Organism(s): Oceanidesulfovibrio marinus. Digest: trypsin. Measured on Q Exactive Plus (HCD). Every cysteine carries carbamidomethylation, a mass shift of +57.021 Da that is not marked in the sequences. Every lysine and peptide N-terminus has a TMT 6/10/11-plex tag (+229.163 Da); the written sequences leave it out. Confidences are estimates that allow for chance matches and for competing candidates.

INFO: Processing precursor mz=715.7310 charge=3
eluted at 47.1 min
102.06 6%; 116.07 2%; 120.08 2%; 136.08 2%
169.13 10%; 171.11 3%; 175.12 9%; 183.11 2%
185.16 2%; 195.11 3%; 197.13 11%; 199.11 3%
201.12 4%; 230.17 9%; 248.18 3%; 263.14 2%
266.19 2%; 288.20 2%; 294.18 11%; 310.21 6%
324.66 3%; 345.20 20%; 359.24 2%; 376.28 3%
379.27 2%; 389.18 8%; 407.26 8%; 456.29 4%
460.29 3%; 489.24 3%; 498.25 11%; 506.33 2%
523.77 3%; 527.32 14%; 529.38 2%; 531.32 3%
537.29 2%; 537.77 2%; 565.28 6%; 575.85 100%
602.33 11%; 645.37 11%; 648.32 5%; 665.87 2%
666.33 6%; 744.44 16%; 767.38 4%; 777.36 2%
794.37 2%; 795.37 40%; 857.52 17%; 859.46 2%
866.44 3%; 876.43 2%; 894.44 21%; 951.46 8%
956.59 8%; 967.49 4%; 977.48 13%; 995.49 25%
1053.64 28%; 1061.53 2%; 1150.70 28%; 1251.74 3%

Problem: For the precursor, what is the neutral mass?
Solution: Neutral mass = 3 × (m/z − 1.00728) = 2144.171 Da.

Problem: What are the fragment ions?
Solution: 175.12 = y_1, 288.20 = y_2, 359.24 = y_3, 460.29 = y_4, 531.32 = y_5, 645.37 = y_6, 744.44 = y_7, 857.52 = y_8, 956.59 = y_9, 1053.64 = y_10, 527.32 = y_10^2, 1150.70 = y_11, 575.85 = y_11^2, 1251.74 = y_12, 345.20 = b_1, 565.28 = b_3, 666.33 = b_4, 795.37 = b_5, 894.44 = b_6, 995.49 = b_7, 648.32 = b_4-18, 777.36 = b_5-18, 876.43 = b_6-18, 977.48 = b_7-18, 537.29 = a_3, 767.38 = a_5, 866.44 = a_6, 967.49 = a_7, 169.13 = int PV-28, 171.11 = int TP-28, 183.11 = int VT-18, 195.11 = int PP, 197.13 = int PV, 199.11 = int TP, 201.12 = int VT, 294.18 = int PPV, 310.21 = int PVI, 407.26 = int PPVI, 506.33 = int PPVIV, 102.06 = Imm-E, 136.08 = Imm-Y, 230.17 = tag ion

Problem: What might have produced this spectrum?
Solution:
1) N(deam)GYTEVTPPVIVNATALR (99%)

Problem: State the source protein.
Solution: Serine--tRNA ligase (serS, A0A6P1ZL60), residues 189 to 206.

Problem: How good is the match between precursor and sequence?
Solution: By calculation the m/z is 715.7300, which means an error of +1.5 ppm.

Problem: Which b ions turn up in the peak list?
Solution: b1, b3, b4, b5, b6 and b7.

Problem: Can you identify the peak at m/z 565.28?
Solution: m/z 565.28, ion b_3, the first 3 residues (NGY), charge 1+.